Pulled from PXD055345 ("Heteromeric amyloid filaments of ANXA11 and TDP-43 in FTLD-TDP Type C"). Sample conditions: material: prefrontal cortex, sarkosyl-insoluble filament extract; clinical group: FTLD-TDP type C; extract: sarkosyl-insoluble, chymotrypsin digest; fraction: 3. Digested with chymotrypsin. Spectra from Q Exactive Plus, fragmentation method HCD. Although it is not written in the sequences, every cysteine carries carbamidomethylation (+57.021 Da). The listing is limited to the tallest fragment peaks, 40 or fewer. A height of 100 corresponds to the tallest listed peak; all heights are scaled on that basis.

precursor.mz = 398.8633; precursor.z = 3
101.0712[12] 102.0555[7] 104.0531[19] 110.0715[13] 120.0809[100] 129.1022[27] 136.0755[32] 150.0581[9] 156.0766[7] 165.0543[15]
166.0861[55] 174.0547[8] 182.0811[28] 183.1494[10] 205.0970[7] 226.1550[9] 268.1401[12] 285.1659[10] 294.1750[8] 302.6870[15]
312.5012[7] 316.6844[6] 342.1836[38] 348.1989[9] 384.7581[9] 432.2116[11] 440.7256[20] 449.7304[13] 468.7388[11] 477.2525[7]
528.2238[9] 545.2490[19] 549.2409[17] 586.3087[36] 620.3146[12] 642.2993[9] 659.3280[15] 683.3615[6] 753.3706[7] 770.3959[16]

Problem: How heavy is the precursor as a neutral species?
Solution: 1193.568 Da, found by subtracting 1.00728 from the m/z and multiplying the difference by 3.

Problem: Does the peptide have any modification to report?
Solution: Nope.

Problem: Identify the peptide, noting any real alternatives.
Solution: {"QRMEPKQMF": 0.99}

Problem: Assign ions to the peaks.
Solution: 101.07 is a1 | 102.06 is imm(E) | 104.05 is imm(M) | 120.08 is imm(F) | 166.09 is y1 | 226.16 is int(PK) | 268.14 is b2-NH3 | 285.17 is b2 | 440.73 is b7-H2O(2+) | 449.73 is b7(2+) | 528.22 is b4-NH3 | 545.25 is b4 | 642.30 is b5 | 753.37 is b6-NH3 | 770.40 is b6

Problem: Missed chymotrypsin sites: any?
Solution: None were missed.

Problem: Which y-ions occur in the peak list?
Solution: y1.

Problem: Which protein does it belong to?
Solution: Acyl-coenzyme A thioesterase 8 (ACOT8, O14734), residues 199 to 207.

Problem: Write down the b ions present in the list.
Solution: b2, b4, b5, b6 and b7.